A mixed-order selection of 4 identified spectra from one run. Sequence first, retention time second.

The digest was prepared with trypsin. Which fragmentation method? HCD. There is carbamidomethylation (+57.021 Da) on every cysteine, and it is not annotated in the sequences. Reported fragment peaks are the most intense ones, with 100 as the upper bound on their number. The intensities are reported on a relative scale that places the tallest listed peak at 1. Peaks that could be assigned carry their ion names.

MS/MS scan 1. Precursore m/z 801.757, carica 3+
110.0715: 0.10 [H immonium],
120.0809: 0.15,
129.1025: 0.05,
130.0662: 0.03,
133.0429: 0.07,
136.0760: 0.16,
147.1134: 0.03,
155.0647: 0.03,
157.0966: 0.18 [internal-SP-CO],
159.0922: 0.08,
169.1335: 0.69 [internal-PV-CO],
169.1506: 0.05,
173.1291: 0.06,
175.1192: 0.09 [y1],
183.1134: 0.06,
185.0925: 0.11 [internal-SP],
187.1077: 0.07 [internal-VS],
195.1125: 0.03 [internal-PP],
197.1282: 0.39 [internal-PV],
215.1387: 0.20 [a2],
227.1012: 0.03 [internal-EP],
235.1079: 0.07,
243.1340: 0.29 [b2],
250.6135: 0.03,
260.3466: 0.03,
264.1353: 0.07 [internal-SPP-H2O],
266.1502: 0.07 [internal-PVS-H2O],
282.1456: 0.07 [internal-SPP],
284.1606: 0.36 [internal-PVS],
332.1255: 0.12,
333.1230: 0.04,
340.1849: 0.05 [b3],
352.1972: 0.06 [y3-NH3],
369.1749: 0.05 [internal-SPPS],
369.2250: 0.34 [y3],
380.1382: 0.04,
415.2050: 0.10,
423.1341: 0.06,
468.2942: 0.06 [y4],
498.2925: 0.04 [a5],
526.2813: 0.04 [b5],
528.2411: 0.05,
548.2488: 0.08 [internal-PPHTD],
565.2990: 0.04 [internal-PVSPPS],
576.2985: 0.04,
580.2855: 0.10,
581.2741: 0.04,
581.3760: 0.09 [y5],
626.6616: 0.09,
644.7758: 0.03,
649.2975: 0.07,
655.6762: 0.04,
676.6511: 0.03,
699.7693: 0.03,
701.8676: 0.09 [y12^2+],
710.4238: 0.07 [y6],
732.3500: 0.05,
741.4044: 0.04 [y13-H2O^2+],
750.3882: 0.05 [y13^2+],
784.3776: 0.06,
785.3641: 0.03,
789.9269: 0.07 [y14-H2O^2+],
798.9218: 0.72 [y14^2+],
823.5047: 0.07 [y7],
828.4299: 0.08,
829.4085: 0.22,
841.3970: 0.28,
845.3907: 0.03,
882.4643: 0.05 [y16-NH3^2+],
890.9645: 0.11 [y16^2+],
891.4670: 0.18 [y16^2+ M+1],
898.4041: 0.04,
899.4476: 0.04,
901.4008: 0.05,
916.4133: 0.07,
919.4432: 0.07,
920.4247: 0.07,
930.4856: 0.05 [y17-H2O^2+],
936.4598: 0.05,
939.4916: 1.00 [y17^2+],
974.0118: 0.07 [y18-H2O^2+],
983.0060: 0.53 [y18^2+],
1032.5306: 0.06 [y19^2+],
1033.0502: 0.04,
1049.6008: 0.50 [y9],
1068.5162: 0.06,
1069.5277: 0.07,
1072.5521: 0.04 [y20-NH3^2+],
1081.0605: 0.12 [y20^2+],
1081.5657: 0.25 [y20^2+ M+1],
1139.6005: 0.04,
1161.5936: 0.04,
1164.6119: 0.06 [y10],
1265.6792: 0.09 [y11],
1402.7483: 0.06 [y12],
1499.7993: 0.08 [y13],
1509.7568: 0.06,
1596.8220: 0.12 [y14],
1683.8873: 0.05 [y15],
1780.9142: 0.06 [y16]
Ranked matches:
* LEPVSPPSPPHTDPELELVPPR [very high, 99%]
RT: 94.6 min

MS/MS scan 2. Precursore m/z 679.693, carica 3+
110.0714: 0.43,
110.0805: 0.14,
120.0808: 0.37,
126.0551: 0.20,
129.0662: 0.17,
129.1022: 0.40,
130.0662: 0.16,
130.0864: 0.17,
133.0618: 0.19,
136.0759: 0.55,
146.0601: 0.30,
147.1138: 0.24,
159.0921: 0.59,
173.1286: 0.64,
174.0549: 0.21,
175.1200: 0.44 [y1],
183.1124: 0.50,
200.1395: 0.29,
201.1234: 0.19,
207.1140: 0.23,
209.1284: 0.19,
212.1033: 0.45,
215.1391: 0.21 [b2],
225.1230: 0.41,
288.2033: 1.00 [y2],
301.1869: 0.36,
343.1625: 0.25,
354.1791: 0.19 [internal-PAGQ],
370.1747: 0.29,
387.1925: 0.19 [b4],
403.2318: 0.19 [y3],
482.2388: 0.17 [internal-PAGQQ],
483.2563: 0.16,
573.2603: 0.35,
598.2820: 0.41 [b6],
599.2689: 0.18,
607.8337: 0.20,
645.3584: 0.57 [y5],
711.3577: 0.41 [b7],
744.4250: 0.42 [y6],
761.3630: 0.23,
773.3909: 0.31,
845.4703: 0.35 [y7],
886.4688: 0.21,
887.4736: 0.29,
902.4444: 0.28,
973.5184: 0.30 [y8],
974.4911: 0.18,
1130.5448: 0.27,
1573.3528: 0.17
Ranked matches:
* ITGDPNIPAGQQTVEIDLR [very high, 99%]
RT: 93.5 min

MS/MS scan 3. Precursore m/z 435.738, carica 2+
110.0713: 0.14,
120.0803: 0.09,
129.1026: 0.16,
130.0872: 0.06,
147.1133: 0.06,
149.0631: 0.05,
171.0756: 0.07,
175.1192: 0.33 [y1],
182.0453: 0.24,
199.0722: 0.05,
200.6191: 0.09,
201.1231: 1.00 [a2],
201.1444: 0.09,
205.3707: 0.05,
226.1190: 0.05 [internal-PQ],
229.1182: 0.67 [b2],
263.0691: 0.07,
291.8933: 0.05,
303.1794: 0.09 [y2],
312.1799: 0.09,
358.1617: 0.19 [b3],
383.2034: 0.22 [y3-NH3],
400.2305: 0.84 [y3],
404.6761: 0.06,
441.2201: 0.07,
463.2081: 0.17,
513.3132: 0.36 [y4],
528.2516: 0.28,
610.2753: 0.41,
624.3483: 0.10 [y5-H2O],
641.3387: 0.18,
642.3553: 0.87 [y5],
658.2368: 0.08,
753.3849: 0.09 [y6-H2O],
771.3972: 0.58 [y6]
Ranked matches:
* VEEIPQR [very high, 99%]
RT: 46.5 min

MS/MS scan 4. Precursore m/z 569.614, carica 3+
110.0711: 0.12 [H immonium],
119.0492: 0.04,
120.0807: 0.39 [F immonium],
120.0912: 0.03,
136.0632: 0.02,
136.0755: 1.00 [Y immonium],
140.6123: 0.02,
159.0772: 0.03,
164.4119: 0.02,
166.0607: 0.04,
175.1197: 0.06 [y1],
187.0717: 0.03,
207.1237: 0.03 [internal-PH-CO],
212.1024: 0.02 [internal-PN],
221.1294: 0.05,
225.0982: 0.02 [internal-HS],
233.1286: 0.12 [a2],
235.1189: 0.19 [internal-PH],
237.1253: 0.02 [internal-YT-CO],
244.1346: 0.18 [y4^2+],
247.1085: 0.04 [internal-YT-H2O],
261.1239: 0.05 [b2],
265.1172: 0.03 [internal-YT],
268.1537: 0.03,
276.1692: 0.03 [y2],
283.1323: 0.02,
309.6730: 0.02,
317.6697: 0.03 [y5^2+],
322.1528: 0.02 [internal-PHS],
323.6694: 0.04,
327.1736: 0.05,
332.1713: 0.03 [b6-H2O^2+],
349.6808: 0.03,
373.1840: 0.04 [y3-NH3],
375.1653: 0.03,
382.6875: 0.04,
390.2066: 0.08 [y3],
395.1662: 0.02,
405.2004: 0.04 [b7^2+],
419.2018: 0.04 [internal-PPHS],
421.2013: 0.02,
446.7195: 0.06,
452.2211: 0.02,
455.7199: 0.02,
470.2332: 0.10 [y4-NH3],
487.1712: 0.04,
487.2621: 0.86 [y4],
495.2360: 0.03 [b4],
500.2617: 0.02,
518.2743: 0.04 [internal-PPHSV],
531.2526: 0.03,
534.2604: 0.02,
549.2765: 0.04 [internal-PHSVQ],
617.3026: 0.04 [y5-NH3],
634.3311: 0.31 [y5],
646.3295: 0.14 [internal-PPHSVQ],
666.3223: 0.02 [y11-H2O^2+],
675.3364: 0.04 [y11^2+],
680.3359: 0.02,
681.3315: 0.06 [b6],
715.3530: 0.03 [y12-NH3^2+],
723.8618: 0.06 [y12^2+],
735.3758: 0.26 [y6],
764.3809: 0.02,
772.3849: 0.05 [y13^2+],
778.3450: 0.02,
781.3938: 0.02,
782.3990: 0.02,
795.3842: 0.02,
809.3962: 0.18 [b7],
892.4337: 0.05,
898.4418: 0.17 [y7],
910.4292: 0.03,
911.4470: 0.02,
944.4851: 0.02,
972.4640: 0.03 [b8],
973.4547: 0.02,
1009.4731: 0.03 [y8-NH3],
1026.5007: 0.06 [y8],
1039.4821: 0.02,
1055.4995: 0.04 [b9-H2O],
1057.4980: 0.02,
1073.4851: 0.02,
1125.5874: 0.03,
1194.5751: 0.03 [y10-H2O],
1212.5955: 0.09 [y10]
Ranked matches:
* YPPHSVQYTFPNTR [very high, 99%]
RT: 67.9 min